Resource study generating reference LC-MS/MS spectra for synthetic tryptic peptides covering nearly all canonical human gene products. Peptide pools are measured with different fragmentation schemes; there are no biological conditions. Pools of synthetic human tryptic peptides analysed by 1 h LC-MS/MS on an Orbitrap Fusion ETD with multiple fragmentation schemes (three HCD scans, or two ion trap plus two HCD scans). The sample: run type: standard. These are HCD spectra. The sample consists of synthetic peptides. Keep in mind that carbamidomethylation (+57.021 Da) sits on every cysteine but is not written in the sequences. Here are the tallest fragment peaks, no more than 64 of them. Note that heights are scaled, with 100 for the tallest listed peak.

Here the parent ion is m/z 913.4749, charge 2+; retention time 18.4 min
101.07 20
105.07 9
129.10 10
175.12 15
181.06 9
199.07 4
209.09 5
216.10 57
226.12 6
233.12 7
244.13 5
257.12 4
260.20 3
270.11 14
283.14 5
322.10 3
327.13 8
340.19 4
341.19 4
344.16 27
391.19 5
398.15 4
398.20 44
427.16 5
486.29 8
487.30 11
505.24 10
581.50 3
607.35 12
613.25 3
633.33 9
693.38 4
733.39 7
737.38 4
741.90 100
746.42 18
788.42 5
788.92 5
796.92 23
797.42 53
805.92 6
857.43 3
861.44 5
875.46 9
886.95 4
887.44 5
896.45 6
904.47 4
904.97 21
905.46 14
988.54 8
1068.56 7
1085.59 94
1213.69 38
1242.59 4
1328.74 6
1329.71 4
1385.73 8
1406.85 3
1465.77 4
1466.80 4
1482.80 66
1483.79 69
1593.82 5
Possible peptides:
1. SQQPGDKPLELKNSER (99%)
PTMs: none | Mass error: +1.2 ppm | Share of listed intensity explained: 85% | Measured neutral mass: 1824.935 Da | Residues whose order the peaks leave open: S1-Q2, S14-E15
Peak identities:
mz,ion
101.07,Imm-Q
175.12,y1
199.07,b2-NH3
216.10,b2
226.12,internal QP
244.13,internal DK
257.12,internal QQ
270.11,internal PGD
283.14,internal QPG
327.13,b3-NH3
340.19,internal PLE
344.16,b3
391.19,y3
398.20,internal PGDK
505.24,y4
607.35,y10^2
613.25,b6
633.33,y5
693.38,y12^2
733.39,y13-NH3^2
741.90,y13^2
746.42,y6
796.92,y14-H2O^2
797.42,y14-NH3^2
805.92,y14^2
857.43,y7-H2O
861.44,y15-NH3^2
875.46,y7
904.47,p-H2O^2
904.97,p-NH3^2
988.54,y8
1068.56,y9-NH3
1085.59,y9
1213.69,y10
1328.74,y11
1385.73,y12
1465.77,y13-NH3
1482.80,y13
1483.79,y13 isotope
1593.82,y14-NH3